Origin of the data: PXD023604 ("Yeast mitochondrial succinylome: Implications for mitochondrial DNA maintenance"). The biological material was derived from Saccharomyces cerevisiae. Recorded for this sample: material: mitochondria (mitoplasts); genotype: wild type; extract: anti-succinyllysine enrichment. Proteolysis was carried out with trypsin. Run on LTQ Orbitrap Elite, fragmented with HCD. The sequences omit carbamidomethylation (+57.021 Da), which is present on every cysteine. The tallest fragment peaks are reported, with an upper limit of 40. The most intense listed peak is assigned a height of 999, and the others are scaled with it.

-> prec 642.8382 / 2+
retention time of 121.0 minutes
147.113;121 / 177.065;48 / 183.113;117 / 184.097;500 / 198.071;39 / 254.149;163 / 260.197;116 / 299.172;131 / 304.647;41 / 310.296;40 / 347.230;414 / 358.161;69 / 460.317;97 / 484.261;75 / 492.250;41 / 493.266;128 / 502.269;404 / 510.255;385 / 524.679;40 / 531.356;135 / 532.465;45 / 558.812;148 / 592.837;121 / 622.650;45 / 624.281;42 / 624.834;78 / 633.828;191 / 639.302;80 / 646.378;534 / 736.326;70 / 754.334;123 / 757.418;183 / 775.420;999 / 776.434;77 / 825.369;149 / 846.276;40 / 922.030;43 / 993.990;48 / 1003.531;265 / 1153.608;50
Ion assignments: 147.113 (y1 +K), 260.197 (y2 +L), 347.230 (y3 +S), 460.317 (y4 +L), 531.356 (y5 +A), 646.378 (y6 +D), 775.420 (y7 +E), 1003.531 (y8 +K(+100.02)), 502.269 (y8(2+)), 558.812 (y9(2+) +I), 510.255 (b4), 639.302 (b5 +E), 754.334 (b6 +D), 825.369 (b7 +A), 757.418 (y7-18), 493.266 (y8-18(2+)), 492.250 (b4-18), 254.149 (a3), 633.828 (precursor-18(2+)), 358.161 (int. K(+100.02)E)
Candidate: (-17.03)-QGIK(+100.02)EDALSLK [99%]
Precursor mass error: +0.7 ppm
Matched intensity: 74%
Backbone bonds with an ion: 9 of 10
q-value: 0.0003
From protein: Mitochondrial outer membrane protein OM45 (OM45, P16547)
Measured neutral mass: 1283.662 Da
Residues the ladder does not order: Q1-G2